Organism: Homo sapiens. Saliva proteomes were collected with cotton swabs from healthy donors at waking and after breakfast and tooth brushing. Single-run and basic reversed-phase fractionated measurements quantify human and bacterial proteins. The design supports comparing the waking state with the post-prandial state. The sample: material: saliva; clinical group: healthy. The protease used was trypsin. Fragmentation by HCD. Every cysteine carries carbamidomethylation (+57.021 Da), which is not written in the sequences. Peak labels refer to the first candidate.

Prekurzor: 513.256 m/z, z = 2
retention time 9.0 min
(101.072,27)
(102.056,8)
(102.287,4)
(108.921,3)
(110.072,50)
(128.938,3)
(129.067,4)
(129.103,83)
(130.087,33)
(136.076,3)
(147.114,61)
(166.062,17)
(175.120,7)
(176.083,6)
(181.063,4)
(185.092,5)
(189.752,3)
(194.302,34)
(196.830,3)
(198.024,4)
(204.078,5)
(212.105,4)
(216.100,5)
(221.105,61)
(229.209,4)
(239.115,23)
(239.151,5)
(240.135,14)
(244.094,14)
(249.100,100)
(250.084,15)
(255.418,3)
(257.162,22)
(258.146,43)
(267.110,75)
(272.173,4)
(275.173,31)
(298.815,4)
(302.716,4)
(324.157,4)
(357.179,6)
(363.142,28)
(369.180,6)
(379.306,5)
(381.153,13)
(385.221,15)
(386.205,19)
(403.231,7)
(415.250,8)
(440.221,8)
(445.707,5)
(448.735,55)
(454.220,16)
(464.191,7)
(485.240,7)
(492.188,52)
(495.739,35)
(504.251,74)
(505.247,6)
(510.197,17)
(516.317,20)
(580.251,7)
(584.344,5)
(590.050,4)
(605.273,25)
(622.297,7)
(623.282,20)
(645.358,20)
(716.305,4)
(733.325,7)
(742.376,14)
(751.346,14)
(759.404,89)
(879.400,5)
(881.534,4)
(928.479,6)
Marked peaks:
- 147.114: y1 +K
- 275.173: y2 +Q
- 403.231: y3 +Q
- 516.317: y4 +L
- 645.358: y5 +E
- 759.404: y6 +N
- 448.735: y7 2+ +H
- 267.110: b2 +EH
- 381.153: b3 +N
- 510.197: b4 +E
- 623.282: b5 +L
- 751.346: b6 +Q
- 879.400: b7 +Q
- 129.103: y1-H2O
- 130.087: y1-NH3
- 257.162: y2-H2O
- 258.146: y2-NH3
- 385.221: y3-H2O
- 386.205: y3-NH3
- 742.376: y6-NH3
- 440.221: y7-NH3 2+
- 249.100: b2-H2O
- 363.142: b3-H2O
- 492.188: b4-H2O
- 605.273: b5-H2O
- 733.325: b6-H2O
- 102.056: a1
- 239.115: a2
- 504.251: precursor-H2O 2+
- 216.100: int. NE-CO
- 244.094: int. NE
- 357.179: int. NEL
- 485.240: int. NELQ
- 101.072: immonium Q
- 110.072: immonium H
Candidate peptides:
1. EHNELQQK - 99%
Calculated monoisotopic mass: 1024.4938 Da; Share of listed intensity explained: 76%; Cleavages seen: 7 of 7; From protein: Disheveled-associated activator of morphogenesis 1 (DAAM1, Q9Y4D1); Position in protein: 458-465